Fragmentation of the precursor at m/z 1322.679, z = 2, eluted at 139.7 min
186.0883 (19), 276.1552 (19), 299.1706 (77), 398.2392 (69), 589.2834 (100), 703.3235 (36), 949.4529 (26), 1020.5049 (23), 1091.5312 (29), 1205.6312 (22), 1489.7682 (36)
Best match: NALVVATEDGSVGNLIAAFVNPTDEK
P(correct): 90%
Modified residues: none
Intensity explained: 87%
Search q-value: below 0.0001
Measured neutral mass: 2643.343 Da
Order not fixed by the main ion series: N1-A2, V5-I16, F19-V20, P22-D24, E25-K26
Peaks accounted for:
186.0883 19 b2+
276.1552 19 y2+
299.1706 77 b3+
398.2392 69 b4+
589.2834 100 y5+
703.3235 36 y6+
949.4529 26 y8+
1020.5049 23 y9+
1091.5312 29 y10+
1205.6312 22 unassigned
1489.7682 36 unassigned

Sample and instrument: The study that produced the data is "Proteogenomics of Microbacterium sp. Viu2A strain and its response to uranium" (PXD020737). Species of origin: Microbacterium sp. Recorded for this sample: strain: Viu2A. Protease used: trypsin. The mass spectrometer used for acquisition was Q Exactive HF.